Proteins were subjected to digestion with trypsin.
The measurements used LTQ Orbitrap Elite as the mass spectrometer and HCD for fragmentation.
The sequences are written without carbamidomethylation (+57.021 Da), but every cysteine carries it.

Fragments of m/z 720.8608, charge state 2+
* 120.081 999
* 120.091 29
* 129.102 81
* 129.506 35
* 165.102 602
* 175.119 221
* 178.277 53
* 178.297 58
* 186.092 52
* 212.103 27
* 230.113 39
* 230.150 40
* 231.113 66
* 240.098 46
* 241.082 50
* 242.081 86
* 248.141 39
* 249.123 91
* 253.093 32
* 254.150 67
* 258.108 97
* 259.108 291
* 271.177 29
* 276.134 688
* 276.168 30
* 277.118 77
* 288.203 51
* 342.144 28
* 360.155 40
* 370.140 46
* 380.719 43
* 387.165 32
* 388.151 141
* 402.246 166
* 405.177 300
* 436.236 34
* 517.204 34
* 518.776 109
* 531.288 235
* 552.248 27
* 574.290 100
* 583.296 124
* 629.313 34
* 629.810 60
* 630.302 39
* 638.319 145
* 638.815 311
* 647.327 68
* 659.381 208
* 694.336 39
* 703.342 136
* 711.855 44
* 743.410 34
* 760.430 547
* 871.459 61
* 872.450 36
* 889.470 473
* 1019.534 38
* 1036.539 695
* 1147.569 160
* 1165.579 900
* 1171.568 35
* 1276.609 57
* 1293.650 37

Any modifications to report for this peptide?
No, there is none to report.

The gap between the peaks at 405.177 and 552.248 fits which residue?
Taking the difference yields 147.071, in agreement with phenylalanine (F), residue mass 147.068.

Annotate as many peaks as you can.
175.119 (y(1) +R), 288.203 (y(2) +I), 402.246 (y(3) +N), 531.288 (y(4) +E), 659.381 (y(5) +K), 760.430 (y(6) +T), 380.719 (y(6) 2+), 889.470 (y(7) +E), 1036.539 (y(8) +F), 518.776 (y(8) 2+), 1165.579 (y(9) +E), 583.296 (y(9) 2+), 1293.650 (y(10) +Q), 647.327 (y(10) 2+), 276.134 (b(2) +FQ), 405.177 (b(3) +E), 552.248 (b(4) +F), 271.177 (y(2)-NH3), 743.410 (y(6)-NH3), 871.459 (y(7)-H2O), 872.450 (y(7)-NH3), 436.236 (y(7)-H2O 2+), 1147.569 (y(9)-H2O), 574.290 (y(9)-H2O 2+), 1276.609 (y(10)-NH3), 638.319 (y(10)-H2O 2+), 638.815 (y(10)-NH3 2+), 259.108 (b(2)-NH3), 387.165 (b(3)-H2O), 388.151 (b(3)-NH3), 248.141 (a(2)), 711.855 (parent-H2O 2+), 230.113 (int. QE-CO), 230.150 (int. TK), 240.098 (int. QE-H2O), 249.123 (int. EF-CO), 258.108 (int. QE), 277.118 (int. EF), 120.081 (imm(F))

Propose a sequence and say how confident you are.
FQEFETKENIR
Match confidence: firm, 99%
Not ruled out: -

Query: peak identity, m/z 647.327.
The signal at m/z 647.327 corresponds to y(10) 2+, namely the last 10 residues (QEFETKENIR), charge 2+.

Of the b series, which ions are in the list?
b2, b3 and b4.